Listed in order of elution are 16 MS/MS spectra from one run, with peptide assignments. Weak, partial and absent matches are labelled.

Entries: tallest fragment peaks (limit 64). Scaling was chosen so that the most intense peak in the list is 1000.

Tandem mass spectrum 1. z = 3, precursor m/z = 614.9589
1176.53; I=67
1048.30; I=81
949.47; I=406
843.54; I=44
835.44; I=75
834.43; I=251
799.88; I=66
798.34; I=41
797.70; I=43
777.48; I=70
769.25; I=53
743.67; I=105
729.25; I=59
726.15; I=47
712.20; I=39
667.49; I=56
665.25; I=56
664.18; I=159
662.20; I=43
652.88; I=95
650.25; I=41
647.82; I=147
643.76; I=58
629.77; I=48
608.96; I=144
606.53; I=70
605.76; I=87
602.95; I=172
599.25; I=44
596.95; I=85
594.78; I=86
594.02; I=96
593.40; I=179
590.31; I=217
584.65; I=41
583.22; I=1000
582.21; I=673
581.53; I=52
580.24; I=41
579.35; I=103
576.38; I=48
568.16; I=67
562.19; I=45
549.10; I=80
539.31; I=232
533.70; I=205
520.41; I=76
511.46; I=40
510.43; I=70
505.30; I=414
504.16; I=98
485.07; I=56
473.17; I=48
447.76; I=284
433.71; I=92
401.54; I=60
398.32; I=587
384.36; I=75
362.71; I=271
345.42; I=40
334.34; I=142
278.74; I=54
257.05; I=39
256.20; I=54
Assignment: (+229.16)-N(+0.98)GHQGAVDGIDENMR - 0.90
Mods: a TMT 6/10/11-plex tag on the N-terminus and deamidation on N1
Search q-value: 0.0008
Marked peaks:
mz,ion
549.10,y4
664.18,y5
834.43,y7
949.47,y8
1176.53,y11
652.88,y12 2+
345.42,b1
539.31,b3
667.49,b4
334.34,b4 2+
362.71,b5 2+
398.32,b6 2+
447.76,b7 2+
505.30,b8 2+
533.70,b9 2+
590.31,b10 2+
647.82,b11 2+
650.25,b4-NH3
608.96,precursor-H2O 3+
665.25,y5 iso1
835.44,y7 iso1

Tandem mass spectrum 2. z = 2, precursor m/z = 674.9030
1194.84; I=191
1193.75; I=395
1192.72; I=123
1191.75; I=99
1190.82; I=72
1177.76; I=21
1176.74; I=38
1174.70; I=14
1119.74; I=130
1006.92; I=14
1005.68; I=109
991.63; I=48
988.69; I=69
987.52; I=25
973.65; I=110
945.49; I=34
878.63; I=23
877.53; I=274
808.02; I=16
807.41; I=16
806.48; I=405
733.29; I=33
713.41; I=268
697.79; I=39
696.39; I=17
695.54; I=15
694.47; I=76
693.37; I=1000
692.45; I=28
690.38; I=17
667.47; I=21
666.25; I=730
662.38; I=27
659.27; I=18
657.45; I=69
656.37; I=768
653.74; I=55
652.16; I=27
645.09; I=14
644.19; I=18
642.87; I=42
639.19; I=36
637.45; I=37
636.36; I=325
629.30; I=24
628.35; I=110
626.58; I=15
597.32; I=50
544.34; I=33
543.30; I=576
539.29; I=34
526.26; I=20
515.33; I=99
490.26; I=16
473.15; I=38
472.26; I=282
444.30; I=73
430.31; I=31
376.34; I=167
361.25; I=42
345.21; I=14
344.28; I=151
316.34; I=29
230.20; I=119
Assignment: (+229.16)-NQAIGPYK(+229.16) - 0.99
Mods: a TMT 6/10/11-plex tag on the N-terminus and a TMT 6/10/11-plex tag on K8
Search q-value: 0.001
Marked peaks:
mz,ion
376.34,y1
539.29,y2
636.36,y3
693.37,y4
806.48,y5
877.53,y6
1005.68,y7
344.28,b1
472.26,b2
543.30,b3
656.37,b4
713.41,b5
973.65,b7
526.26,b3-NH3
696.39,b5-NH3
316.34,a1
444.30,a2
515.33,a3
628.35,a4
945.49,a7
666.25,precursor-H2O 2+
473.15,b2 iso1
544.34,b3 iso1
637.45,y3 iso1
657.45,b4 iso1
694.47,y4 iso1
807.41,y5 iso1
878.63,y6 iso1

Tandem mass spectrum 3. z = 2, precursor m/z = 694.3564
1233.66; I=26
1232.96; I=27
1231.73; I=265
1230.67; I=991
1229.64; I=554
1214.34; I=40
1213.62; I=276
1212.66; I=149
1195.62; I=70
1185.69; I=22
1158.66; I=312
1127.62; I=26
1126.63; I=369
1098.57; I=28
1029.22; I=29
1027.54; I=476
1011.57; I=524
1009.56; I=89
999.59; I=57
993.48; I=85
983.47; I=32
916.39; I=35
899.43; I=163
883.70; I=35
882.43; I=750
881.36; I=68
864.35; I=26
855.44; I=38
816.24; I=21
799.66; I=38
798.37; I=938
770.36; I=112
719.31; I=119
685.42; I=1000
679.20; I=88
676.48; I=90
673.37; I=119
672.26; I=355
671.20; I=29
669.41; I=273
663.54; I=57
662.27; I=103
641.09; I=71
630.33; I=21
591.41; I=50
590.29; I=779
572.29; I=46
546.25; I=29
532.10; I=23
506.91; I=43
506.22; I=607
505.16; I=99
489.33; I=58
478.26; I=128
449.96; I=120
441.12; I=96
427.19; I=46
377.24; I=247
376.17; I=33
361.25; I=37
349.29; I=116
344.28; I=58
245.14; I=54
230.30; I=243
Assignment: (+229.16)-FEYETQVSR - 0.99
Mods: a TMT 6/10/11-plex tag on the N-terminus
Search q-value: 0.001
Marked peaks:
mz,ion
361.25,y3
489.33,y4
590.29,y5
719.31,y6
882.43,y7
1011.57,y8
377.24,b1
669.41,b3
798.37,b4
899.43,b5
1027.54,b6
1126.63,b7
1213.62,b8
344.28,y3-NH3
572.29,y5-H2O
864.35,y7-H2O
993.48,y8-H2O
881.36,b5-H2O
1009.56,b6-H2O
1195.62,b8-H2O
349.29,a1
478.26,a2
770.36,a4
999.59,a6
1098.57,a7
1185.69,a8
506.22,b2 or y8 2+
685.42,precursor-H2O 2+
591.41,y5 iso1
1127.62,b7 iso1

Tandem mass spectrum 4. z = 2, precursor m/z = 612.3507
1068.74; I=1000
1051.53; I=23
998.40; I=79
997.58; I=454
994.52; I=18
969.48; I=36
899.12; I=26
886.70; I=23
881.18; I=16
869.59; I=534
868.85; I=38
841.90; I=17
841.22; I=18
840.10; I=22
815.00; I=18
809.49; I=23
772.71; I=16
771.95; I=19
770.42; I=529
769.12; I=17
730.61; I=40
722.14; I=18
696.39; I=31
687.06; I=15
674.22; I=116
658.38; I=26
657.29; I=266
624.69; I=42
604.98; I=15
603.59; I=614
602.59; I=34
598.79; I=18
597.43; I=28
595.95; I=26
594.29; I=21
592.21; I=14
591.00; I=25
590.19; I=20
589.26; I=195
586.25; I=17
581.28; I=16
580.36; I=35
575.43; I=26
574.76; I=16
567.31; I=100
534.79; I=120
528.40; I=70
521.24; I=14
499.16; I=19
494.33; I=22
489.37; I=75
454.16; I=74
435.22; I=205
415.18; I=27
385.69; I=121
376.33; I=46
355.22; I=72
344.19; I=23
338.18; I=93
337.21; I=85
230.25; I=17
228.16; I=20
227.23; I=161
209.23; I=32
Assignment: (+229.16)-NALELVQAH - 0.99
Mods: a TMT 6/10/11-plex tag on the N-terminus
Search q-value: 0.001
Marked peaks:
mz,ion
227.23,y2
355.22,y3
454.16,y4
567.31,y5
696.39,y6
809.49,y7
344.19,b1
415.18,b2
528.40,b3
657.29,b4
770.42,b5
869.59,b6
997.58,b7
1068.74,b8
209.23,y2-H2O
337.21,y3-H2O
338.18,y3-NH3
1051.53,b8-NH3
603.59,precursor-H2O 2+
658.38,b4 iso1
998.40,b7 iso1

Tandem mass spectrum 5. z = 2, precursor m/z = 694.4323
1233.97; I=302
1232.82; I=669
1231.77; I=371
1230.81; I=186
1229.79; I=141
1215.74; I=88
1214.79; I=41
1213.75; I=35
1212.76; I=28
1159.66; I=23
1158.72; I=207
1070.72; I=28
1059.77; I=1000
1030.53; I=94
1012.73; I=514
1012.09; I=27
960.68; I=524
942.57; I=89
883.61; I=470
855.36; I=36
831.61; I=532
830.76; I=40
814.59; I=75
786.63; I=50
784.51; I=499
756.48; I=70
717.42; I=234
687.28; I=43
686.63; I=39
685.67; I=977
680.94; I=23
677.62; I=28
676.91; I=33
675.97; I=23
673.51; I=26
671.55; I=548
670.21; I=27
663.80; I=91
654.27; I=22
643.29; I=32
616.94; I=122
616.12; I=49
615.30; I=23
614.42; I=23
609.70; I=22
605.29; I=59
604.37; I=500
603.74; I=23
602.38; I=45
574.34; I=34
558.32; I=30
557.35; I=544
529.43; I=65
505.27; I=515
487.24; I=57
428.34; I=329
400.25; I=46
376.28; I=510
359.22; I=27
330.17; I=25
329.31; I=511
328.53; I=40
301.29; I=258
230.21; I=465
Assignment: (+229.16)-VVENLVQ(+0.98)K(+229.16) - 0.99
Mods: a TMT 6/10/11-plex tag on the N-terminus, deamidation on Q7 and a TMT 6/10/11-plex tag on K8
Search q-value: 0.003
Marked peaks:
mz,ion
376.28,y1
505.27,y2
604.37,y3
717.42,y4
831.61,y5
960.68,y6
1059.77,y7
329.31,b1
428.34,b2
557.35,b3
671.55,b4
784.51,b5
883.61,b6
1012.73,b7
814.59,y5-NH3
942.57,y6-H2O
654.27,b4-NH3
301.29,a1
400.25,a2
529.43,a3
685.67,precursor-H2O 2+
558.32,b3 iso1
605.29,y3 iso1

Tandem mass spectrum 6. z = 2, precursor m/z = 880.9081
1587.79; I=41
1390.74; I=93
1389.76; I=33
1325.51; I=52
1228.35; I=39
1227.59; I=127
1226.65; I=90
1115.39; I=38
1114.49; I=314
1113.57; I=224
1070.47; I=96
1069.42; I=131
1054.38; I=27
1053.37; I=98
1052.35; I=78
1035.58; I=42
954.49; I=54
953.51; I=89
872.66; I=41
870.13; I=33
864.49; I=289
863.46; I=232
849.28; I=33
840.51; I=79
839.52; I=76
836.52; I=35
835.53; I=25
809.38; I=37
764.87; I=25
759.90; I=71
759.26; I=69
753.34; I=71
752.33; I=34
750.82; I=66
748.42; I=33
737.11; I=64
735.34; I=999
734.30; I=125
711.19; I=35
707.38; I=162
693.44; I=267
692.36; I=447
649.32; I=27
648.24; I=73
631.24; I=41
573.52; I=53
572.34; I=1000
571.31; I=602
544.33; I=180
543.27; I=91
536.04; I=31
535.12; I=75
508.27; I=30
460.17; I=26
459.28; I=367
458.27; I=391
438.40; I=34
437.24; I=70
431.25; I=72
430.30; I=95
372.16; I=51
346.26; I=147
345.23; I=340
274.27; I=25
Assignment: NEQYIC(+57.02)NFPSAYVR - 0.90
Mods: carbamidomethylation on C6
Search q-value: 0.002
Marked peaks:
mz,ion
274.27,y2
437.24,y3
508.27,y4
692.36,y6
839.52,y7
953.51,y8
1113.57,y9
1226.65,y10
1389.76,y11
372.16,b3
535.12,b4
648.24,b5
1069.42,b8
631.24,b5-NH3
1052.35,b8-NH3
536.04,b4 iso1
649.32,b5 iso1
954.49,y8 iso1
1070.47,b8 iso1

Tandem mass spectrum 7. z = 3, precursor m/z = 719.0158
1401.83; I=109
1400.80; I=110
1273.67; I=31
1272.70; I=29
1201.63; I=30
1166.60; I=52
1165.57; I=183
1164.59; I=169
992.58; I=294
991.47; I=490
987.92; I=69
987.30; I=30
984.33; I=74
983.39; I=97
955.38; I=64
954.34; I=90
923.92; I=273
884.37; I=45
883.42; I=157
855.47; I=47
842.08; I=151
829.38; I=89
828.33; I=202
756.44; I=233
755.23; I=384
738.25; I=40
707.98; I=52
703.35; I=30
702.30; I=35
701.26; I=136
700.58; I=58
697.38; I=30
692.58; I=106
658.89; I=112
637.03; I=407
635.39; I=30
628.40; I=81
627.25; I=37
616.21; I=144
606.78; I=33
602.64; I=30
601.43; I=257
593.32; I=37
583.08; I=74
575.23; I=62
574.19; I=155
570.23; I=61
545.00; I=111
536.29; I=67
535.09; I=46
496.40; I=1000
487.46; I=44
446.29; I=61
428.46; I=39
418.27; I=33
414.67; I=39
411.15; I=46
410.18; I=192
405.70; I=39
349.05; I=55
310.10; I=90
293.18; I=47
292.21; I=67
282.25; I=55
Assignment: (+229.16)-GGPEGSNYPIAQPQGYQY - 0.90
Mods: a TMT 6/10/11-plex tag on the N-terminus
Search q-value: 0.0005
Marked peaks:
mz,ion
310.10,y2
755.23,y6
883.42,y7
954.34,y8
1164.59,y10
570.23,b4
627.25,b5
828.33,b7
991.47,b8
496.40,b8 2+
545.00,b9 2+
1201.63,b10
601.43,b10 2+
1272.70,b11
637.03,b11 2+
1400.80,b12
701.26,b12 2+
842.08,b15 2+
923.92,b16 2+
292.21,y2-H2O
738.25,y6-NH3
829.38,b7 iso1
884.37,y7 iso1
955.38,y8 iso1
992.58,b8 iso1
1401.83,b12 iso1

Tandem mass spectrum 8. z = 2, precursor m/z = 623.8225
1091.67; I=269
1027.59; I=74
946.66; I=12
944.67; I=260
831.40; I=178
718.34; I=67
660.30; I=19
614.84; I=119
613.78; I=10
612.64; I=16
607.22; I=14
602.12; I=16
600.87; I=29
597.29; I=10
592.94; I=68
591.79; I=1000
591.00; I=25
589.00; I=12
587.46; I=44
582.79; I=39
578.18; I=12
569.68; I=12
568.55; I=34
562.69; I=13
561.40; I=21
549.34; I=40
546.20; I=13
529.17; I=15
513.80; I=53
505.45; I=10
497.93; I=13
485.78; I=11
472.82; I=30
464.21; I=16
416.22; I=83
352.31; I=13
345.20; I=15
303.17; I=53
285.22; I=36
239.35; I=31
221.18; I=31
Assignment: (+229.16)-DLEMLLM(+15.99)H - 0.99
Mods: a TMT 6/10/11-plex tag on the N-terminus and oxidation on M7
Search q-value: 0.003
Marked peaks:
mz,ion
303.17,y2
416.22,y3
587.46,b3
718.34,b4
831.40,b5
944.67,b6
1091.67,b7
285.22,y2-H2O
614.84,precursor-H2O 2+

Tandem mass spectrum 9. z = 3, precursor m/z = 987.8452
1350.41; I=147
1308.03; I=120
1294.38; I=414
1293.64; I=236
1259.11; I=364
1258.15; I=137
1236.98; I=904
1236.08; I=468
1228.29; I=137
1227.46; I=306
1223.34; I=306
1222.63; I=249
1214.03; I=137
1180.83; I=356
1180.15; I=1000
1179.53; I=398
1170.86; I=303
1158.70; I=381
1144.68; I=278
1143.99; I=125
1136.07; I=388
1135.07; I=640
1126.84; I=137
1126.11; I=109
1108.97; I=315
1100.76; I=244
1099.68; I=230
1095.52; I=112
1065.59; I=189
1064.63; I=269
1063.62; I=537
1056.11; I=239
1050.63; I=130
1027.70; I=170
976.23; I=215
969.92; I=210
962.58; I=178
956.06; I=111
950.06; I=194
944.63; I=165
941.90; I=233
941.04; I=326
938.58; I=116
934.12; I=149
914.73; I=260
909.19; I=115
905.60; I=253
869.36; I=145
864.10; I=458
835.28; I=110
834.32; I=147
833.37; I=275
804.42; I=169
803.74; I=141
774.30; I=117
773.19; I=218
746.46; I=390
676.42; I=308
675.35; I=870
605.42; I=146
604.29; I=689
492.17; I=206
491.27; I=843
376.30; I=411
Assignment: (+229.16)-TGHRTEGVFRHC(+57.02)ASTDDLALMK(+229.16) at M+1 - 0.25; something else - 0.75
Marked peaks:
mz,ion
376.30,y1
804.42,y5
1222.63,y9
1293.64,y10
1170.86,b19 2+
1227.46,b20 2+
938.58,y14-H2O 2+
1050.63,b8-NH3

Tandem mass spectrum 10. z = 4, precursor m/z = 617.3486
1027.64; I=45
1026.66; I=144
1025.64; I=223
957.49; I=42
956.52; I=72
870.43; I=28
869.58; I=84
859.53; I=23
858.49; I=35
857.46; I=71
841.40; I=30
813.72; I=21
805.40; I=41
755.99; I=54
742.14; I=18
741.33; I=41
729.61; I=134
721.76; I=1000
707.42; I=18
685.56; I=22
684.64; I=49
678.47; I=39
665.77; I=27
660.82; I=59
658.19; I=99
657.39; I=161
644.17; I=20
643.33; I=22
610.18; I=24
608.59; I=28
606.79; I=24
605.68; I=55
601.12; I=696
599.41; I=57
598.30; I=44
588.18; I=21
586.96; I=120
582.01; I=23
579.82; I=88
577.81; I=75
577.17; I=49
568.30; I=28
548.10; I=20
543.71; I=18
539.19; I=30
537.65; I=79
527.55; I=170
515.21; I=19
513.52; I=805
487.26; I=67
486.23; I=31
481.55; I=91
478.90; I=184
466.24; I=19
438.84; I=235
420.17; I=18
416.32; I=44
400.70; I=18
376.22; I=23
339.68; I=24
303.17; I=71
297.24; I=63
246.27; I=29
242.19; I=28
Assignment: (+229.16)-HVIVYDPFLQPAQIEAIGAR - 0.99
Mods: a TMT 6/10/11-plex tag on the N-terminus
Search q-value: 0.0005
Marked peaks:
mz,ion
246.27,y2
303.17,y3
416.32,y4
487.26,y5
729.61,y7
857.46,y8
513.52,y10 2+
755.99,y14 2+
466.24,b2
678.47,b4
339.68,b4 2+
956.52,b6
478.90,b6 2+
527.55,b7 2+
601.12,b8 2+
657.39,b9 2+
721.76,b10 2+
869.58,b13 2+
598.30,y6-H2O
1025.64,y10 or a7
858.49,y8 iso1
957.49,b6 iso1

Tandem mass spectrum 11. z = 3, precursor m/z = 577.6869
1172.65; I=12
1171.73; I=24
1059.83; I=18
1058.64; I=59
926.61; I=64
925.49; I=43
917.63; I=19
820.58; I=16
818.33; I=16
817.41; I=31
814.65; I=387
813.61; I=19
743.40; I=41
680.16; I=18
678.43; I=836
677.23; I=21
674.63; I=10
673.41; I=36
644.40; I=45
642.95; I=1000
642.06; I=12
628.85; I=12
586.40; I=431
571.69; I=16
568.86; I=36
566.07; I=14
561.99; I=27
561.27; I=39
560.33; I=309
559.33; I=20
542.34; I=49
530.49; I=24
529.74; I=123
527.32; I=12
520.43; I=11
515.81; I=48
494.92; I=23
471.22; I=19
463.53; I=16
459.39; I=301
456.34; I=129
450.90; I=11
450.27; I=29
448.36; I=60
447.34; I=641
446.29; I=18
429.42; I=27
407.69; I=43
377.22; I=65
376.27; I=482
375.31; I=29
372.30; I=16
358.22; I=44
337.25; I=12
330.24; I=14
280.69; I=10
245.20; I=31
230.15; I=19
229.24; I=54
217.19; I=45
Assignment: (+229.16)-VAEDVAPFLIAK(+229.16) - 0.99
Mods: a TMT 6/10/11-plex tag on the N-terminus and a TMT 6/10/11-plex tag on K12
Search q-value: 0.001
Marked peaks:
mz,ion
376.27,y1
447.34,y2
560.33,y3
673.41,y4
917.63,y6
459.39,y6 2+
494.92,y7 2+
644.40,b4
743.40,b5
814.65,b6
407.69,b6 2+
456.34,b7 2+
1058.64,b8
529.74,b8 2+
1171.73,b9
586.40,b9 2+
642.95,b10 2+
678.43,b11 2+
358.22,y1-H2O
429.42,y2-H2O
542.34,y3-H2O
377.22,y1 iso1
448.36,y2 iso1
561.27,y3 iso1
1059.83,b8 iso1
1172.65,b9 iso1

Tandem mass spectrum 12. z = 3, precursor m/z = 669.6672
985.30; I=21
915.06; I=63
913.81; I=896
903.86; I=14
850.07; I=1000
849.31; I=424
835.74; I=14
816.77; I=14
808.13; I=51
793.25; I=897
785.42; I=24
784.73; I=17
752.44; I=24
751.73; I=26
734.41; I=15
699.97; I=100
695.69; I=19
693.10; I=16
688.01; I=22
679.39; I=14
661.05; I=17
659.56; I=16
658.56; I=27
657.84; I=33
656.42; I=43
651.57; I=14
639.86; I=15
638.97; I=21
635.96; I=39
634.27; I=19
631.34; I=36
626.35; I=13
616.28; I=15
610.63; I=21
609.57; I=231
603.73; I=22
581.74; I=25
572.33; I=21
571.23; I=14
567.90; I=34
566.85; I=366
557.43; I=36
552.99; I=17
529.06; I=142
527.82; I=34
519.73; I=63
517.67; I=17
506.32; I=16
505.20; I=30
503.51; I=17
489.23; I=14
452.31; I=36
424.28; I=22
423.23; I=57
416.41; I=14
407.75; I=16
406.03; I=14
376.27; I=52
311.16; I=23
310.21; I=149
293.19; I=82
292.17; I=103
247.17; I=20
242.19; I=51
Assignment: (+229.16)-DASISEAMVHQWIQY - 0.99
Mods: a TMT 6/10/11-plex tag on the N-terminus
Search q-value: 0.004
Marked peaks:
mz,ion
310.21,y2
423.23,y3
609.57,y4
452.31,b7 2+
635.96,b10 2+
699.97,b11 2+
793.25,b12 2+
849.31,b13 2+
913.81,b14 2+
292.17,y2-H2O
424.28,y3 iso1
610.63,y4 iso1

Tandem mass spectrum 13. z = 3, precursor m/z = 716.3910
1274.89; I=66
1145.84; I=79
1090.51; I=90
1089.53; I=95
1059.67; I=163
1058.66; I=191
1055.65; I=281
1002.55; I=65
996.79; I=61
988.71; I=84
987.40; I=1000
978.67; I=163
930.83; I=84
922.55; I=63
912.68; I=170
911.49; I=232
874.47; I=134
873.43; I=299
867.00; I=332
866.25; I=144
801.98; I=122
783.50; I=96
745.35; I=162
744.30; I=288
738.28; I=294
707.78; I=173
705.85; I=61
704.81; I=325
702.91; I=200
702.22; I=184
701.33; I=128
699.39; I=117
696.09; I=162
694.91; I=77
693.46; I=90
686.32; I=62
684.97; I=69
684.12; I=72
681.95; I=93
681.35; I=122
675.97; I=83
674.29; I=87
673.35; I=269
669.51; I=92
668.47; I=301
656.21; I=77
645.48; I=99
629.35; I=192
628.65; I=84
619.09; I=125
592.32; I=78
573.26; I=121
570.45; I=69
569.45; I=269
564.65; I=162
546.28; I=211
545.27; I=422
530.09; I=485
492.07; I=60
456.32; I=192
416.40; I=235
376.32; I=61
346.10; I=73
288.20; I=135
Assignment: (+229.16)-ILIVDQFSQ(+0.98)EAQEQIR - 0.85; (+229.16)-ILIVDQFSQEAQ(+0.98)EQIR - 0.10
Localization is not certain.
Mods: a TMT 6/10/11-plex tag on the N-terminus and deamidation on Q9
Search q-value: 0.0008
Marked peaks for the first candidate:
mz,ion
288.20,y2
416.40,y3
545.27,y4
673.35,y5
744.30,y6
873.43,y7
1002.55,y8
1089.53,y9
619.09,y10 2+
456.32,b2
569.45,b3
668.47,b4
783.50,b5
911.49,b6
1058.66,b7
530.09,b7 2+
1145.84,b8
573.26,b8 2+
1274.89,b9
801.98,b12 2+
987.40,b15 2+
693.46,b10-H2O 2+
570.45,b3 iso1
669.51,b4 iso1
674.29,y5 iso1
745.35,y6 iso1
874.47,y7 iso1
912.68,b6 iso1
1059.67,b7 iso1

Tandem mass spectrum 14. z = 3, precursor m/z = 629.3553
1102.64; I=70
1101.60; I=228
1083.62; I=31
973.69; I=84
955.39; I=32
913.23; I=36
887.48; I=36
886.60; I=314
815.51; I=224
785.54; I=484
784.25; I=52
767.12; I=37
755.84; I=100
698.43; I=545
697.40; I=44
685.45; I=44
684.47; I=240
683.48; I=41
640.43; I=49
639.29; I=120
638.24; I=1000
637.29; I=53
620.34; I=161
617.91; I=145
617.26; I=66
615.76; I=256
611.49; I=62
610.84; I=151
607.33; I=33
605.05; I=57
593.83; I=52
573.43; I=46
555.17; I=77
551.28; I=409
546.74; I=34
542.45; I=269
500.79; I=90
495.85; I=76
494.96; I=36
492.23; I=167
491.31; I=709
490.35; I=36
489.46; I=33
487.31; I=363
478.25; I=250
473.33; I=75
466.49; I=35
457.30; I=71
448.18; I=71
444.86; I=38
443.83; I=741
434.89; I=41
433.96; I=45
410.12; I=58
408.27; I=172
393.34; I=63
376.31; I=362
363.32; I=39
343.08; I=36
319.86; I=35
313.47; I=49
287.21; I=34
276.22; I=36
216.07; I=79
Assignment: (+229.16)-LVLQ(+0.98)MASQFFDK(+229.16) - 0.98
Mods: a TMT 6/10/11-plex tag on the N-terminus, deamidation on Q4 and a TMT 6/10/11-plex tag on K12
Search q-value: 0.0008
Marked peaks:
mz,ion
376.31,y1
491.31,y2
638.24,y3
785.54,y4
393.34,y4 2+
457.30,y5 2+
500.79,y6 2+
684.47,b4
815.51,b5
408.27,b5 2+
886.60,b6
443.83,b6 2+
973.69,b7
487.31,b7 2+
1101.60,b8
551.28,b8 2+
698.43,b10 2+
755.84,b11 2+
473.33,y2-H2O
620.34,y3-H2O
478.25,b7-H2O 2+
1083.62,b8-H2O
542.45,b8-H2O 2+
615.76,b9-H2O 2+
492.23,y2 iso1
639.29,y3 iso1
685.45,b4 iso1
887.48,b6 iso1
1102.64,b8 iso1

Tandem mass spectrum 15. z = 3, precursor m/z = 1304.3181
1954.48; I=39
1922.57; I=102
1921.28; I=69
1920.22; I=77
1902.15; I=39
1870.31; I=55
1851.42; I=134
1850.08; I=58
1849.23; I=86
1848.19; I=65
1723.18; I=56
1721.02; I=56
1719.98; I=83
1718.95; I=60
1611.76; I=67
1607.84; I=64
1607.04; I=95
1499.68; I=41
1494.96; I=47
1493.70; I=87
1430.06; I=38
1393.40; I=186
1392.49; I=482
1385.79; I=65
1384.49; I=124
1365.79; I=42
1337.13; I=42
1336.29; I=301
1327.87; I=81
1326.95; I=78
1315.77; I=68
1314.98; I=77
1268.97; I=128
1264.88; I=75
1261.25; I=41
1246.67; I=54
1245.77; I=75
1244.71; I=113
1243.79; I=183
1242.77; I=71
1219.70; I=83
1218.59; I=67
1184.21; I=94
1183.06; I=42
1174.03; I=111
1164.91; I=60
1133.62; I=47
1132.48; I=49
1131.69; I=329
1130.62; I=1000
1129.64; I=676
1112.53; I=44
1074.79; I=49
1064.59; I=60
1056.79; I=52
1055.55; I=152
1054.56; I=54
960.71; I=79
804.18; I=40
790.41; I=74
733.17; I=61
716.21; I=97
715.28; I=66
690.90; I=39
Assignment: (+229.16)-GTAQQ(+0.98)PEIYFQLLEASNNEYAALPEIVQEQMR - 0.40; (+229.16)-GTAQ(+0.98)QPEIYFQLLEASNNEYAALPEIVQEQMR - 0.40; something else - 0.20
Localization is not certain.
Marked peaks for the first candidate:
mz,ion
790.41,y6
1129.64,y9
1242.77,y10
1384.49,y12
716.21,b5
1055.55,b8
1218.59,b9
1365.79,b10
1493.70,b11
1607.04,b12
1719.98,b13
1849.23,b14
1920.22,b15
1112.53,y9-NH3
1902.15,b15-H2O
1174.03,b19-H2O 2+ or b19-NH3 2+
1607.84,b12 iso1
1721.02,b13 iso1
1850.08,b14 iso1
1921.28,b15 iso1

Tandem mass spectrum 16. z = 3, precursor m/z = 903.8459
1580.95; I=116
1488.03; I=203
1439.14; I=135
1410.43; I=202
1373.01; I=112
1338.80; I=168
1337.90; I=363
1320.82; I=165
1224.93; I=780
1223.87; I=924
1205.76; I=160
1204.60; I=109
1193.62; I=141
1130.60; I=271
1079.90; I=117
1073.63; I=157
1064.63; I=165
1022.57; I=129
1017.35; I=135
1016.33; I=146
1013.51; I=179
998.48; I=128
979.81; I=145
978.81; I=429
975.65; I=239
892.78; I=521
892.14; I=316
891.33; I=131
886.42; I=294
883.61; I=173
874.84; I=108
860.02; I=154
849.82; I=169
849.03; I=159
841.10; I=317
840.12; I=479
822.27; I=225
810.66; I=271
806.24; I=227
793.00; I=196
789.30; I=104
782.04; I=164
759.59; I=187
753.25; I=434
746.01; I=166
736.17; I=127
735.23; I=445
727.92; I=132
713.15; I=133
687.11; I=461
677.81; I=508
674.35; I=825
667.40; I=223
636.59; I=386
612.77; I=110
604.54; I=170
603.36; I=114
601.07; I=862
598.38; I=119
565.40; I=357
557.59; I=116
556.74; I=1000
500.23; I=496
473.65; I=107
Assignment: (+229.16)-LFALPGSTLAATNPLLFSTW(+3.99)LSR - 0.35; something else - 0.65
Marked peaks:
mz,ion
565.40,y4
753.25,y6
1013.51,y8
1223.87,y10
1337.90,y11
1580.95,y14
674.35,b4
601.07,b10 2+
636.59,b11 2+
1373.01,b12
687.11,b12 2+
849.03,b15 2+
1022.57,b18 2+
1205.76,y10-H2O
810.66,b6-H2O
735.23,b13-H2O 2+
840.12,b15-H2O 2+
1338.80,y11 iso1

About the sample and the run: Sampled organism(s): Paratrimastix pyriformis. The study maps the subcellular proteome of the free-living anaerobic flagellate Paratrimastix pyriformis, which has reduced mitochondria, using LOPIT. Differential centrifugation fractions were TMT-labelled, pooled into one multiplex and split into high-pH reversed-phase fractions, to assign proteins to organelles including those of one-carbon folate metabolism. Sample conditions: material: cells; tmt channels: differential centrifugation subcellular fractions (LOPIT). Proteins were digested with trypsin. Peptides were fragmented with CID and the spectra were recorded on Orbitrap Fusion. Expect fragment mass errors of up to 0.5 m/z.